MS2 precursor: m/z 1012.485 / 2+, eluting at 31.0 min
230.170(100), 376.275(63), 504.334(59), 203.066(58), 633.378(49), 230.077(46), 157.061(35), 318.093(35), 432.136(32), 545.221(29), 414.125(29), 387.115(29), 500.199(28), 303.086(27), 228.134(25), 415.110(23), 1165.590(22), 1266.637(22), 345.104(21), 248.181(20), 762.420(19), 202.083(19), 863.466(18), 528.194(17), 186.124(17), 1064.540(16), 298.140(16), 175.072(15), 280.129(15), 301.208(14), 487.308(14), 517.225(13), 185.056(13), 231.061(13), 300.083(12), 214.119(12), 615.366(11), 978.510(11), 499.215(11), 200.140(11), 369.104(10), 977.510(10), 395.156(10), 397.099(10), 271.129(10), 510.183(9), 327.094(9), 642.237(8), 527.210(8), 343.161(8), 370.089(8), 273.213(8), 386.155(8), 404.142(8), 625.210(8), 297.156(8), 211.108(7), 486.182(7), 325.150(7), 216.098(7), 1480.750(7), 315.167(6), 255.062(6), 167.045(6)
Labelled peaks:
* 376.28 = y1+ +K(tmt)
* 504.33 = y2+ +Q
* 633.38 = y3+ +E
* 762.42 = y4+ +E
* 863.47 = y5+ +T
* 977.51 = y6+ +N
* 1064.54 = y7+ +S
* 1165.59 = y8+ +T
* 1266.64 = y9+ +T
* 203.07 = b2+ +SD
* 318.09 = b3+ +D
* 432.14 = b4+ +N
* 545.22 = b5+ +I
* 487.31 = y2-NH3+
* 615.37 = y3-H2O+
* 185.06 = b2-H2O+
* 300.08 = b3-H2O+
* 414.13 = b4-H2O+
* 415.11 = b4-NH3+
* 527.21 = b5-H2O+
* 528.19 = b5-NH3+
* 642.24 = b6-NH3+
* 175.07 = a2+
* 404.14 = a4+
* 517.23 = a5+
* 186.12 = int NV-CO
* 200.14 = int NI-CO
* 202.08 = int SN
* 214.12 = int NV
* 216.10 = int NT
* 228.13 = int NI
* 230.08 = int DN
* 231.06 = int DD
* 297.16 = int NVT-H2O
* 315.17 = int NVT
* 343.16 = int DNI
* 345.10 = int DDN
* 230.17 = intact tag
* 978.51 = y6+ isotope
Best candidate: SDDNINVTTSNTEEQK(tmt) (confident)
Modifications: a TMT 6/10/11-plex tag on K16 | Matched intensity: 74% | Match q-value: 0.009 | Protein: UV excision repair protein RAD23 (PF3D7_1011700, Q8IJS8) | Measured neutral mass: 2022.955 Da | Residues whose order the peaks leave open: S1-D2, N6-V7

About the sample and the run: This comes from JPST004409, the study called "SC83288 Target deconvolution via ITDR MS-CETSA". Sample: Plasmodium falciparum. The proteins were cleaved with trypsin. Acquired on Q Exactive with HCD.